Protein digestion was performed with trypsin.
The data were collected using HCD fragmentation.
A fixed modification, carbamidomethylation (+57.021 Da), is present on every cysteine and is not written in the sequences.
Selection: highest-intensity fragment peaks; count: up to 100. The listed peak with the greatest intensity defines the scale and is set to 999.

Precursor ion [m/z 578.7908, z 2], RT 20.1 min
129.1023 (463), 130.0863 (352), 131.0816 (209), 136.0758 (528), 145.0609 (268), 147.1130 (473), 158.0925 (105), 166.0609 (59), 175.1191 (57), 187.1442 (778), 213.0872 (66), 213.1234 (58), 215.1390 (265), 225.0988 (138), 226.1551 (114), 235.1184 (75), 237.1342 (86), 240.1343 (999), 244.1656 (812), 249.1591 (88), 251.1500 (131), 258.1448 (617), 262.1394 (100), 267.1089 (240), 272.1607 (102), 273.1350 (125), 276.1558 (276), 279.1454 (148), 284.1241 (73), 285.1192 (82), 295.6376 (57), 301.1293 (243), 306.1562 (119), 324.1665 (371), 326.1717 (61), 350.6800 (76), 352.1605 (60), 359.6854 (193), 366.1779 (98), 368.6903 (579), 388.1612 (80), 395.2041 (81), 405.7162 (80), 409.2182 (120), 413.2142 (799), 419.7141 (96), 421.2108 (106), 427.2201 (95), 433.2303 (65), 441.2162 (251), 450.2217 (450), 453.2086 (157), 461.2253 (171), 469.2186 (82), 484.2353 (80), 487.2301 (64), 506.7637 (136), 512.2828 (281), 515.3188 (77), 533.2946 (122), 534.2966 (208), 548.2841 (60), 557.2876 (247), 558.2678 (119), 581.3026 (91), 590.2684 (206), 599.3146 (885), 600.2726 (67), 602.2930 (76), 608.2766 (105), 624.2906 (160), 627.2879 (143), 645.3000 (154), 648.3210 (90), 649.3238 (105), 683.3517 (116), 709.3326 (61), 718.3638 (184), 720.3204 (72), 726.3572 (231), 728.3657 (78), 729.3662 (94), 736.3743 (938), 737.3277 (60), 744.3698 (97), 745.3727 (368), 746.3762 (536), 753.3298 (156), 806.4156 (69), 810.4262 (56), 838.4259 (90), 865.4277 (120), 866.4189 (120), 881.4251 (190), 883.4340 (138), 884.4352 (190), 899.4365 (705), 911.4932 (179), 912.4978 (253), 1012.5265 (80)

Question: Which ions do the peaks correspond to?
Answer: y1+ at 147.1130, y2+ at 276.1558, y3+ at 413.2142, y4+ at 512.2828, y5+ at 599.3146, y6+ at 736.3743, y6++ at 368.6903, y7+ at 899.4365, y7++ at 450.2217, y8+ at 1012.5265, y8++ at 506.7637, b1+ at 145.0609, b2+ at 258.1448, b3+ at 421.2108, b4+ at 558.2678, b5+ at 645.3000, b6+ at 744.3698, b7+ at 881.4251, b7++ at 441.2162, y1-H2O+ at 129.1023, y1-NH3+ at 130.0863, y3-H2O+ at 395.2041, y5-H2O+ at 581.3026, y6-H2O+ at 718.3638, y6-H2O++ at 359.6854, b2-H2O+ at 240.1343, b5-H2O+ at 627.2879, b6-H2O+ at 726.3572, int. HS at 225.0988, int. VH at 237.1342, int. HE at 267.1089, int. YH-CO at 273.1350, int. YH at 301.1293, int. HSV-H2O at 306.1562, int. HSV at 324.1665, int. VHE at 366.1779, int. YHS at 388.1612, int. SVHE at 453.2086, int. HSVH at 461.2253, int. YHSV at 487.2301, imm(Y) at 136.0758

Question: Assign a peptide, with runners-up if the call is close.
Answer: {"(carb)-TLYHSVHEK": "very high, 99%"}

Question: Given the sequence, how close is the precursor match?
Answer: Since the calculated m/z is 578.7909, the error works out to -0.2 ppm.

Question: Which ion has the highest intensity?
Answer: The m/z 240.1343 peak is b2-H2O+, meaning the first 2 residues (TL), charge 1+ after loss of water.

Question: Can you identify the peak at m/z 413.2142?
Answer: That peak, m/z 413.2142, is y3+: the last 3 residues (HEK), charge 1+.